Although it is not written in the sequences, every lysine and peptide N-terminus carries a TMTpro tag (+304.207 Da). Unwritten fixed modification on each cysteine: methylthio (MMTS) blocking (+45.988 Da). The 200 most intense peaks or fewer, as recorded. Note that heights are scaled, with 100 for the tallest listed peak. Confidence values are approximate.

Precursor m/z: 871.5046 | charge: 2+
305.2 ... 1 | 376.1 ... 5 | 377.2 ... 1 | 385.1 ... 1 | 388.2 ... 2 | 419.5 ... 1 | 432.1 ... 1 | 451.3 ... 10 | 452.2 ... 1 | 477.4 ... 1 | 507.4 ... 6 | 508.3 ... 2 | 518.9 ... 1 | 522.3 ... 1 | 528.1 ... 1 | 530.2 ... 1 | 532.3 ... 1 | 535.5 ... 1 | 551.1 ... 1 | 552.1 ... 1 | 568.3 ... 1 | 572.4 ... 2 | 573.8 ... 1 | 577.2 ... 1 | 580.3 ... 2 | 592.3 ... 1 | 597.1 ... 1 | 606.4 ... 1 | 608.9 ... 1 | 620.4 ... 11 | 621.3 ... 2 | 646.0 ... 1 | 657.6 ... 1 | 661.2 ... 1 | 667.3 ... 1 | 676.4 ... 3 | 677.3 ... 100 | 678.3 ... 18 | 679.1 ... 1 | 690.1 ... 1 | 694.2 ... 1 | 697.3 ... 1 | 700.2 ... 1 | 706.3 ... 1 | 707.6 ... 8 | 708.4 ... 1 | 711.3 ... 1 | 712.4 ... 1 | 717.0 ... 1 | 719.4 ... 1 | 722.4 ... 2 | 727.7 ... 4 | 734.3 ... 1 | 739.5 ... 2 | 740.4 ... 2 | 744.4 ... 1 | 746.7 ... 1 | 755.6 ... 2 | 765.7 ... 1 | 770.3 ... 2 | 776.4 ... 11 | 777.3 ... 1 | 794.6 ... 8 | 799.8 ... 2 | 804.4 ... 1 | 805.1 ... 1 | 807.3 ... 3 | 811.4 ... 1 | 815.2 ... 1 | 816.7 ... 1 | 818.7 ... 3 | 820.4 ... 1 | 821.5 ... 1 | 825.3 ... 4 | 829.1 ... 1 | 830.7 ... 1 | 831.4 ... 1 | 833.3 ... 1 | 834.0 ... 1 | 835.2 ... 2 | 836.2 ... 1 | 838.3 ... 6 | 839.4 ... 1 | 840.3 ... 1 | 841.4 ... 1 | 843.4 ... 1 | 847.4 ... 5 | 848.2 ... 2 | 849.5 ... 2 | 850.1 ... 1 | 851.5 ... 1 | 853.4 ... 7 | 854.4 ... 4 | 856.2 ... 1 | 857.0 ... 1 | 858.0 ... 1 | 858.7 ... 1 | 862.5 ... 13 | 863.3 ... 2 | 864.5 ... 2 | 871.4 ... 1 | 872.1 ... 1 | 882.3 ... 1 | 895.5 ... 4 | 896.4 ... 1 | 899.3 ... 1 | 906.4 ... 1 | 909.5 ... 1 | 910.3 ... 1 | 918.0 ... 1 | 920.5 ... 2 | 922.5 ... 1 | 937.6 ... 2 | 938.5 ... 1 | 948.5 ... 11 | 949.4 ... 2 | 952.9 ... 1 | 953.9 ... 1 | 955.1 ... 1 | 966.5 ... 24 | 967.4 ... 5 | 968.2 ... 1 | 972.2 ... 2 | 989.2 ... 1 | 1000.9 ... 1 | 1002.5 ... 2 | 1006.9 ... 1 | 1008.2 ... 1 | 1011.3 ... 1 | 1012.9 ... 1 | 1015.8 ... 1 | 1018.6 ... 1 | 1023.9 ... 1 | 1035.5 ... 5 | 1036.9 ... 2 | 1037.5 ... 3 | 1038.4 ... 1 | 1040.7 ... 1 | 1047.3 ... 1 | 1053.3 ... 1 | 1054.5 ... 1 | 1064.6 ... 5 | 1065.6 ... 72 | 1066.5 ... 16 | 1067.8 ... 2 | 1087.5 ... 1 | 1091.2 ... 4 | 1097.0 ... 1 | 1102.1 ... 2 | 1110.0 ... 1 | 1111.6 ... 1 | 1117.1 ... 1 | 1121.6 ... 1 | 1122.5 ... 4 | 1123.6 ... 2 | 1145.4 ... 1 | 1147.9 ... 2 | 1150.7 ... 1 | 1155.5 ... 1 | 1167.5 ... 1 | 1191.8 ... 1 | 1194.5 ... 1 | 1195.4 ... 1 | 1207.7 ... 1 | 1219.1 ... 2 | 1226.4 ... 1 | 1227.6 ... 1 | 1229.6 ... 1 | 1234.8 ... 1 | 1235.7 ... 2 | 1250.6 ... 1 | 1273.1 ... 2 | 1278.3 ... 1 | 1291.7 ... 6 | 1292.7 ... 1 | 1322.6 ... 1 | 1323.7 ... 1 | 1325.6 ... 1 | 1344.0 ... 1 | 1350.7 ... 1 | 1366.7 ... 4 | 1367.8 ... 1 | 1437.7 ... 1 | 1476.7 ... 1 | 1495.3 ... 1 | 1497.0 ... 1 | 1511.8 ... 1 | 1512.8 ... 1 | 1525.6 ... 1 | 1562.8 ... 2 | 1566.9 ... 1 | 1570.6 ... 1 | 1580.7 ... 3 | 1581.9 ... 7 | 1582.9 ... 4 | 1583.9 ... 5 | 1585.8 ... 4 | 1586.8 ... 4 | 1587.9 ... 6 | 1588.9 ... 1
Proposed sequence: AMLSSTAVPEK
Estimated probability: 99%
Alternatives: none found
Formula: C64[13C]14H134N14[15N]4O23S; Intensity explained: 60%; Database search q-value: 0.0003; Protein: Disks large homolog 5 (DLG5, Q8TDM6); Protein positions: 950-960; Order not shown by the fragments: none
Fragment assignments: 677.3 (y3) | 1065.6 (b8) | 966.5 (b7) | 678.3 (y3 M+1) | 1066.5 (b8 M+1) | 862.5 (parent-H2O++) | 620.4 (b3) | 776.4 (y4) | 948.5 (y6) | 451.3 (y1) | 707.6 (b4) | 1291.7 (b10) | 507.4 (b2) | 967.4 (b7 M+1) | 376.1 (b1) | 1035.5 (y7) | 847.4 (y5) | 1122.5 (y8) | 895.5 (b6) | 1366.7 (y10) | 1037.5 (a8) | 580.3 (y2) | 621.3 (b3 M+1) | 508.3 (b2 M+1) | 1235.7 (y9) | 848.2 (y5 M+1) | 1123.6 (y8 M+1) | 949.4 (y6 M+1) | 708.4 (b4 M+1) | 777.3 (y4 M+1) | 896.4 (b6 M+1) | 1367.8 (y10 M+1) | 452.2 (y1 M+1) | 1292.7 (b10 M+1) | 377.2 (b1 M+1)

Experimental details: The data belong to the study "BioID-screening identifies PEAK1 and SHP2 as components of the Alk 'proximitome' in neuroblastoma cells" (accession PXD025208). Derived from Homo sapiens. Recorded for this sample: strain: neuroblastoma cell line expressing inducible ALK-BirA*; material: cells; extract: streptavidin pull-down of biotinylated proteins. The enzyme used for digestion was trypsin. The spectra come from Orbitrap Fusion Lumos, and fragmentation was by CID. Fragments were measured at unit resolution, so match them within 0.5 m/z.